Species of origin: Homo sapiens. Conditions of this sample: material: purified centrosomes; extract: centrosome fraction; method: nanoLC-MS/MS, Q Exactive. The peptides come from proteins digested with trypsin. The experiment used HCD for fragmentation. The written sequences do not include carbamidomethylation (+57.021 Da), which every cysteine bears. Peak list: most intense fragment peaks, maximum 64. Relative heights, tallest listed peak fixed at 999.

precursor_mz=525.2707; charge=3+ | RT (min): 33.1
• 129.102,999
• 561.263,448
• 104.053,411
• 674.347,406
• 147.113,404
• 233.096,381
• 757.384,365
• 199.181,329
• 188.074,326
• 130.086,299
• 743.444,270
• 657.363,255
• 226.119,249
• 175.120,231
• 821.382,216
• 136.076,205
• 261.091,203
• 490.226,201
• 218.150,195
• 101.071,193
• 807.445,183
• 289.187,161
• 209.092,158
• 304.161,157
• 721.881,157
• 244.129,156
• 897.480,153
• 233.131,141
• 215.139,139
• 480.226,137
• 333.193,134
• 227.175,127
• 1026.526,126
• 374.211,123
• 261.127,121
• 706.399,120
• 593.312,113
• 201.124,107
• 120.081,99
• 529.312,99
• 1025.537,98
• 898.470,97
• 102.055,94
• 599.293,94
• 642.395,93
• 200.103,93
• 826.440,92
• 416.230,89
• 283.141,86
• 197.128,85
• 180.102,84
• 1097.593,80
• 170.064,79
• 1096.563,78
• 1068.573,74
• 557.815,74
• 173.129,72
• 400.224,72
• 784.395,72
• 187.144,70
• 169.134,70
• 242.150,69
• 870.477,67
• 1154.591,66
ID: MEAQGERELLQAAK
Assignment confidence: 99%
Molecular formula: C65H112N20O23S | Calculated mass: 1572.7930 Da | Precursor error: -1.7 ppm | Backbone bonds with an ion: 6 of 13 | Species: Homo sapiens | Precursor neutral mass: 1572.790 Da | Order not shown by the fragments: A3-Q4, G5-Q11
Annotated peaks:
147.113,y1
218.150,y2
289.187,y3
557.815,y10 2+
657.363,y12 2+
721.881,y13 2+
261.091,b2
129.102,y1-H2O
130.086,y1-NH3
201.124,y2-NH3
400.224,y4-NH3
1097.593,y10-NH3
233.096,a2
101.071,Q immonium
102.055,E immonium
104.053,M immonium